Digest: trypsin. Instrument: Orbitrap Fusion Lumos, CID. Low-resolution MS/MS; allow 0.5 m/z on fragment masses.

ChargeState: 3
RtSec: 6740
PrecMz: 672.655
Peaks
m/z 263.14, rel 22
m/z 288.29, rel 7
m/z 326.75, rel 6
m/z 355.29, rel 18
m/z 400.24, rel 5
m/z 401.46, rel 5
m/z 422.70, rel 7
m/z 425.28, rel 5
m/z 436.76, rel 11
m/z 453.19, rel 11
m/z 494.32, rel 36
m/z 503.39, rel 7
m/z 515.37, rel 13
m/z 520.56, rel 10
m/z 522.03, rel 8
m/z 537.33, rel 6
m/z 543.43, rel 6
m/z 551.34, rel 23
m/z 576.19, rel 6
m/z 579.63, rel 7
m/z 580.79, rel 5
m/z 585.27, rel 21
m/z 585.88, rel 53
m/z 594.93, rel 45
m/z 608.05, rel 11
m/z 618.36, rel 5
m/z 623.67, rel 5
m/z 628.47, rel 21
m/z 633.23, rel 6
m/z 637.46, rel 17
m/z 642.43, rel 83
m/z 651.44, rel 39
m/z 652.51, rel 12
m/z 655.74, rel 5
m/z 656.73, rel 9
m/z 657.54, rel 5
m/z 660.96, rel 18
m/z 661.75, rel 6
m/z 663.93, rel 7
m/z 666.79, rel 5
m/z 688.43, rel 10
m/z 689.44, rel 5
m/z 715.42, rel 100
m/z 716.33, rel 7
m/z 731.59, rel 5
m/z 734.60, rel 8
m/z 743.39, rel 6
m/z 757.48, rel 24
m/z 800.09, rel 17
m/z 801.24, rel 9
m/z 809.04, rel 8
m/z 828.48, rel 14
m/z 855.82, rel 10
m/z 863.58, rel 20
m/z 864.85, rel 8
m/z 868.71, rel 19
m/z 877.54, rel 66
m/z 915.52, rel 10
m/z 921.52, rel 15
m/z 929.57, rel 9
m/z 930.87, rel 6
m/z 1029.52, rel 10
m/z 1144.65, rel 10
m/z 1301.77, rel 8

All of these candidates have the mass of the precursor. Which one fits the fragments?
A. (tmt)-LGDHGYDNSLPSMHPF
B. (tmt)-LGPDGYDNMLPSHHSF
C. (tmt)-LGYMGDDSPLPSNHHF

Pick A, (tmt)-LGDHGYDNSLPSMHPF. How many b and y ions does each candidate match? 21 for A, 2 for B and 5 for C.

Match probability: 99%
Fragment assignments:
263.14,y2
326.75,b4(2+)
355.29,b5(2+)
436.76,b6(2+)
494.32,b7(2+)
515.37,b3
551.34,b8(2+)
594.93,b9(2+)
618.36,y5
642.43,b10-H2O(2+)
651.44,b10(2+)
666.79,prec-H2O(3+)
715.42,y6
716.33,y6 iso1
734.60,b12-H2O(2+)
743.39,b12(2+)
800.09,b13-H2O(2+) or y14-H2O(2+)
809.04,y14(2+) or b13(2+)
828.48,y7
868.71,b14-H2O(2+)
877.54,b14(2+)
915.52,y8
1029.52,y9
1144.65,y10
1301.77,b10